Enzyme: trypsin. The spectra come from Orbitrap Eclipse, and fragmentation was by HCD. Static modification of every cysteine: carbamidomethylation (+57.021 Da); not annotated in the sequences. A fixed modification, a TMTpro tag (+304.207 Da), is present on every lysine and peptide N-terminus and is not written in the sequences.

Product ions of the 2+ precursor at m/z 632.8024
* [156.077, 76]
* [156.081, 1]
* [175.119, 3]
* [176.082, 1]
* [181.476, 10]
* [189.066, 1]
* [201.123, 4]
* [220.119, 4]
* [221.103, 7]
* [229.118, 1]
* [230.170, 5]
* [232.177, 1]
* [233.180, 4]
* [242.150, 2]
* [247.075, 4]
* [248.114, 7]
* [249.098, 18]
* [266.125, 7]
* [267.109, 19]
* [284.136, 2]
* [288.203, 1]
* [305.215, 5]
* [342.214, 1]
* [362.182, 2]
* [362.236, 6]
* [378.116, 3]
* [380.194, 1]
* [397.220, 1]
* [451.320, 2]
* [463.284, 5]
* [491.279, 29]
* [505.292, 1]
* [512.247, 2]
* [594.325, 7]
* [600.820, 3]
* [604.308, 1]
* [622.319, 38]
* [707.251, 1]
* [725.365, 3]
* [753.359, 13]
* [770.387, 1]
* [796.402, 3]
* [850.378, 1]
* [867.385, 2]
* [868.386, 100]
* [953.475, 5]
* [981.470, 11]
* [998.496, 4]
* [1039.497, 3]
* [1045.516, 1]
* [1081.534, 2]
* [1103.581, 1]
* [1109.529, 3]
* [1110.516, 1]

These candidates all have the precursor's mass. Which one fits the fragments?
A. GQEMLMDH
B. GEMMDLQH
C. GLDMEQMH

B

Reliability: 0.99
Assignments: y1 at 156.077, y2 at 284.136, y3 at 397.220, y4 at 512.247, b1 at 362.236, b2 at 491.279, b3 at 622.319, b4 at 753.359, b5 at 868.386, b6 at 981.470, b7 at 1109.529, y2-H2O at 266.125, y2-NH3 at 267.109, y3-NH3 at 380.194, y4-NH3++ at 248.114, b3-H2O at 604.308, b5-H2O at 850.378, a2 at 463.284, a3 at 594.325, a4 at 725.365, a6 at 953.475, a7 at 1081.534, int(DL-CO) at 201.123, int(DL) at 229.118, int(LQ) at 242.150, int(MD) at 247.075, int(MMD) at 378.116, cleaved tag at 305.215